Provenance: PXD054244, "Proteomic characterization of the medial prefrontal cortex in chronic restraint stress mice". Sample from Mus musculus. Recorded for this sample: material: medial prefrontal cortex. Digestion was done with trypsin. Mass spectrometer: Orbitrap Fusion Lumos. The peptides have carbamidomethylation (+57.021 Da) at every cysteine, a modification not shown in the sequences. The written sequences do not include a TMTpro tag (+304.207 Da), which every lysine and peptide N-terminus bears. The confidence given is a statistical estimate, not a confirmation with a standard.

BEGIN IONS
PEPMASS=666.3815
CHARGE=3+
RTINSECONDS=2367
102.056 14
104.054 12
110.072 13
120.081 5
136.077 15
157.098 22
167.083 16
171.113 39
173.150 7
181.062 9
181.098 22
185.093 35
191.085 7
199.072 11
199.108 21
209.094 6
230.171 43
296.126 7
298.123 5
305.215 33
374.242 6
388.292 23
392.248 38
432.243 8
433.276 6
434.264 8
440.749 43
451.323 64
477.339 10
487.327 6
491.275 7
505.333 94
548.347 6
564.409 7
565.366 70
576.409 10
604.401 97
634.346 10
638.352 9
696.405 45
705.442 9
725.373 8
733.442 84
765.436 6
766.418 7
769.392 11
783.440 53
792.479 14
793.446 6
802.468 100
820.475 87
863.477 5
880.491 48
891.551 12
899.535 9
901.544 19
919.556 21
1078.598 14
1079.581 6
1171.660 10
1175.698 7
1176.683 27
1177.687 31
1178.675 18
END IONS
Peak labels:
m/z 451.323: y1
m/z 565.366: y2
m/z 696.405: y3
m/z 783.440: y4
m/z 880.491: y5
m/z 440.749: y5²⁺
m/z 491.275: y6²⁺
m/z 1078.598: y7
m/z 392.248: b1
m/z 505.333: b2
m/z 604.401: b3
m/z 733.442: b4
m/z 820.475: b5
m/z 919.556: b6
m/z 765.436: y4-H2O
m/z 766.418: y4-NH3
m/z 487.327: b2-H2O
m/z 802.468: b5-H2O
m/z 901.544: b6-H2O
m/z 477.339: a2
m/z 576.409: a3
m/z 792.479: a5
m/z 891.551: a6
m/z 157.098: internal-PS-CO
m/z 167.083: internal-PS-H2O
m/z 171.113: internal-PT-CO
m/z 181.098: internal-PT-H2O
m/z 185.093: internal-PS
m/z 199.108: internal-PT
m/z 102.056: imm(E)
m/z 104.054: imm(M)
m/z 305.215: cleaved tag
ID: SLVESVPTPSMNK
Estimated confidence: confident
Alternative assignments: -
Molecular formula: C75[13C]14H151N17[15N]4O27S; Monoisotopic mass: 1996.1160 Da; Mass error: +3.3 ppm; Share of listed intensity explained: 76%; Protein: Inorganic pyrophosphatase 2, mitochondrial (Ppa2, Q91VM9); Protein's organism: Mus musculus; Order not shown by the fragments: none